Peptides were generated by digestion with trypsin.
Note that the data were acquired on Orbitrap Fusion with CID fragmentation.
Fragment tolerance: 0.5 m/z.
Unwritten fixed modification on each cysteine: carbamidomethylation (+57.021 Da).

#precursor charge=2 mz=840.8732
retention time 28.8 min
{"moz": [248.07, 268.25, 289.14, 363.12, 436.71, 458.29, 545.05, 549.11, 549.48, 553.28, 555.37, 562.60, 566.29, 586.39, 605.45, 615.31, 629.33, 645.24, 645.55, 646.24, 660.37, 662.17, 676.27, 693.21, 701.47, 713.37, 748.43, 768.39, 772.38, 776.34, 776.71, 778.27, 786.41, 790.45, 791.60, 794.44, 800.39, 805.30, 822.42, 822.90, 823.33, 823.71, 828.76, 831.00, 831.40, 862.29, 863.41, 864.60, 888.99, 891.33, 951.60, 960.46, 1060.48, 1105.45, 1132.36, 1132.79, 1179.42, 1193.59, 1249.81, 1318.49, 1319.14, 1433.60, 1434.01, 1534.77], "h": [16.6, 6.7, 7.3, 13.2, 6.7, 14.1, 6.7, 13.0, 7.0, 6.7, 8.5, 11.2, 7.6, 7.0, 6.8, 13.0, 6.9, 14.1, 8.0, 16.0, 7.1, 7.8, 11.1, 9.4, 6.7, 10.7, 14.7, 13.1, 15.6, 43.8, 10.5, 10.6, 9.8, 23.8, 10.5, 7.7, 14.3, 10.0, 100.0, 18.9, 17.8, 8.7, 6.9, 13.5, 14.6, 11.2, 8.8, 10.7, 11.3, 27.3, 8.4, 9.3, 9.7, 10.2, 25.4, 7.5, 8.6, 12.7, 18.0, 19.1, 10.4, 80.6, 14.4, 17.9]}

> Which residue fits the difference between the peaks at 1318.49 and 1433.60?
The match is aspartate (D): gap 115.11, residue mass 115.03.

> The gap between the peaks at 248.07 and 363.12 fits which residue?
The match is aspartate (D): gap 115.05, residue mass 115.03.

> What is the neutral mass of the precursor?
Taking the proton mass 1.00728 off the m/z and then multiplying by 2 gives 1679.732 Da.

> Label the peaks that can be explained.
248.07 y2 | 363.12 y3 | 549.11 y5 | 645.24 b5-17 | 660.37 y6-17 | 662.17 b5 | 748.43 a6 | 772.38 y7-18 | 776.34 b6 | 790.45 y7 | 791.60 y7 13C | 891.33 b7 | 1132.36 b9 | 1179.42 y10 | 1318.49 b11 | 1433.60 b12 | 1534.77 b13

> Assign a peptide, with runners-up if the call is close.
SREECNDLQSVDTK (confidence 0.99)

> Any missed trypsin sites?
1; cleavage was missed after R2.